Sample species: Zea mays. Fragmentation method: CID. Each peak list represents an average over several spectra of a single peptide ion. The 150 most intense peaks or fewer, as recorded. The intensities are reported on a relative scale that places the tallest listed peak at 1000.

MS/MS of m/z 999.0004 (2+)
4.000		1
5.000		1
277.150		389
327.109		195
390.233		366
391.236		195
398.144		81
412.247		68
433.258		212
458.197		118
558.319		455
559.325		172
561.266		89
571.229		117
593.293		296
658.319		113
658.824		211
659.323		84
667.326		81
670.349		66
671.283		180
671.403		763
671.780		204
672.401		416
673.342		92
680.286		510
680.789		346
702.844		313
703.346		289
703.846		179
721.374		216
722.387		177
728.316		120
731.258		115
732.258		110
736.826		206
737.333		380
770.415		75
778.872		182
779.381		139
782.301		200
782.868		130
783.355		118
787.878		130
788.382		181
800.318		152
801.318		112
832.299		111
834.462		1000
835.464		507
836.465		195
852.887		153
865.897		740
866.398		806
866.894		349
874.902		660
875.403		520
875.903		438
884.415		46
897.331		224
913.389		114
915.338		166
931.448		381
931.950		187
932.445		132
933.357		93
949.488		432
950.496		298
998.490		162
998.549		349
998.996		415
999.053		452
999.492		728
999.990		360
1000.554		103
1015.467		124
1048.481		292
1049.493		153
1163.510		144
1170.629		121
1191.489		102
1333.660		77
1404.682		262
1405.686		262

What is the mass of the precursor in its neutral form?
Multiplying (m/z − 1.00728) by 2 gives a neutral mass of 1995.986 Da.

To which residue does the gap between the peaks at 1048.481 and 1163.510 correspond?
The spacing comes out at 115.029. That corresponds to aspartate (D), residue mass 115.027.

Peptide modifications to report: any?
Yes - carbamidomethylation on C14.

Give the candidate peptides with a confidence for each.
- YLLPALYDPDTAAC(cam)TTLV (99%)

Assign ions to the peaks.
b7 (834.462), b6 (671.403), parent^2+i (999.492), b7+i (835.464), b5 (558.319), b8 (949.488), b6+i (672.401), parent^2 (998.996), b2 (277.150), b3 (390.233), parent^2+2i (999.990), b8+i (950.496), y5 (593.293), y10 (1048.481), b13+i (1405.686), b13 (1404.682), y4 (433.258), b3+i (391.236), b7+2i (836.465), b5+i (559.325), y10+i (1049.493), y11 (1163.510)

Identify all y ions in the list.
y4, y5, y10 and y11.